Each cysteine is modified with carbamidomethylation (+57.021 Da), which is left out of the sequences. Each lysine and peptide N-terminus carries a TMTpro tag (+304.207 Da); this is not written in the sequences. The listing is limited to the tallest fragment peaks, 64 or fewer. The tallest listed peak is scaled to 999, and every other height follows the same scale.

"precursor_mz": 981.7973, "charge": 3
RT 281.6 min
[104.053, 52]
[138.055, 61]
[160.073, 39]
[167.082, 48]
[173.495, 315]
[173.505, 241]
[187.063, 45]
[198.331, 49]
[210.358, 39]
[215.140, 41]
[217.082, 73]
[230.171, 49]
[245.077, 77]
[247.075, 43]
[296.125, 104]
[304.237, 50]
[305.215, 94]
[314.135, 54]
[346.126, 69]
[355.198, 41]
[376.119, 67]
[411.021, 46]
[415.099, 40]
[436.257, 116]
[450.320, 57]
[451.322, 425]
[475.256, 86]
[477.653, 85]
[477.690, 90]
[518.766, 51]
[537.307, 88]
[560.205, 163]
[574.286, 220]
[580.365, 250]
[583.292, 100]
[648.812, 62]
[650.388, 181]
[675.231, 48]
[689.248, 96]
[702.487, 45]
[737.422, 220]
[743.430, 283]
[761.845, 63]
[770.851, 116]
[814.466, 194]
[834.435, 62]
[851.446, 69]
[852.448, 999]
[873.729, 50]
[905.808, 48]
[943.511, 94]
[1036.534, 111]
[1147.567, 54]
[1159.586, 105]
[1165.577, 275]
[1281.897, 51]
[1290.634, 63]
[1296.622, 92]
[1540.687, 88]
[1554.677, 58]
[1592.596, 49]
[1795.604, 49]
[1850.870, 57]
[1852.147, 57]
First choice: MTLSDPSEMDELMSEEAYEK
P(correct): 0.99
Alternative assignments: none found
Elemental formula: C112[13C]14H201N23[15N]4O46S3; Calculated mass: 2942.3732 Da; Precursor mass error: -1.1 ppm; Explained intensity: 64%; Backbone bonds with an ion: 16 of 19; Protein match: Glycine cleavage system H protein, mitochondrial (Gcsh, Q91WK5); Protein positions: 144-163; Observed mass: 2942.370 Da; Order taken from the database: P6-S7, D10-E11, S14-E15
Matched peaks: 852.448 b5 | 451.322 y1 | 743.430 y3 | 1165.577 b8 | 580.365 y2 | 737.422 b4 | 814.466 y4 | 650.388 b3 | 560.205 int(PSEMD) | 436.257 b1 | 1036.534 b7 | 1159.586 y7 | 296.125 int(PSE-H2O) | 689.248 int(PSEMDE) | 305.215 whole tag | 943.511 y5 | 1296.622 b9 | 537.307 b2 | 1540.687 b11 | 245.077 int(DE) | 217.082 int(SE) | 346.126 int(SEE) | 376.119 int(EMD) | 1290.634 y8 | 834.435 b5-H2O | 1147.567 b8-H2O | 314.135 int(PSE) | 104.053 immonium M | 247.075 int(MD) | 215.140 int(TL)

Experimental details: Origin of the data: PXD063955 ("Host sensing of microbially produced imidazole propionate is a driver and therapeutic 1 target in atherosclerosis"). Biological source: Mus musculus. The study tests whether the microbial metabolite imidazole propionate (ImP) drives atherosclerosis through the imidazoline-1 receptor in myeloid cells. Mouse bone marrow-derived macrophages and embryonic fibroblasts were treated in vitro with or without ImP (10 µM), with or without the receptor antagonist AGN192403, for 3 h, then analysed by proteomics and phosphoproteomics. Digestion: trypsin. These are HCD spectra acquired on Orbitrap Fusion.